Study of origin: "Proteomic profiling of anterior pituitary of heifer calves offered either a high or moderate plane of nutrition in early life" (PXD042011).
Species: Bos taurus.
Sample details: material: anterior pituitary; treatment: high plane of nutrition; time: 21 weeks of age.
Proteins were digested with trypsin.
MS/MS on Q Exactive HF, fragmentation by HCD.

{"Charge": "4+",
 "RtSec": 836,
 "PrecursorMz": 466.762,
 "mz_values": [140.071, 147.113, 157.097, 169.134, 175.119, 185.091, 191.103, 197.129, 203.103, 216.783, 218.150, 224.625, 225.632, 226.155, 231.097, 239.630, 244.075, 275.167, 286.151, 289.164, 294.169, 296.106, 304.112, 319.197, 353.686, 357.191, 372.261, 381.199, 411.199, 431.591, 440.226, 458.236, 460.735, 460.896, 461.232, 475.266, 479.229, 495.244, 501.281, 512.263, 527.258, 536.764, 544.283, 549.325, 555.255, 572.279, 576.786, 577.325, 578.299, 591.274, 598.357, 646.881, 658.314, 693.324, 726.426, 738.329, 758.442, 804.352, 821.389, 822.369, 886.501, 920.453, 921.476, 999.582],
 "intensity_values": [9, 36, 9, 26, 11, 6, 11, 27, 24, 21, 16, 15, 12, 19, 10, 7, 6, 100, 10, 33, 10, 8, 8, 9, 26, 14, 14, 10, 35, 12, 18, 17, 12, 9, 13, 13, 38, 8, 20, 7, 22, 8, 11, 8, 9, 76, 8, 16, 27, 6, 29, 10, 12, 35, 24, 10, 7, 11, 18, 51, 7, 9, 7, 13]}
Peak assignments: 147.113 = y1; 372.261 = y3; 758.442 = y6; 886.501 = y7; 999.582 = y8; 598.357 = y10^2; 646.881 = y11^2; 431.591 = y11^3; 286.151 = b2; 357.191 = b3; 458.236 = b4; 572.279 = b5; 440.226 = b4-H2O; 555.255 = b5-NH3; 544.283 = a5
ID: REATNPPVIQEEKPKK, probability 99%
Mods: none | Intensity explained: 25% | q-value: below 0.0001 | Species: Bos taurus | Observed mass: 1863.019 Da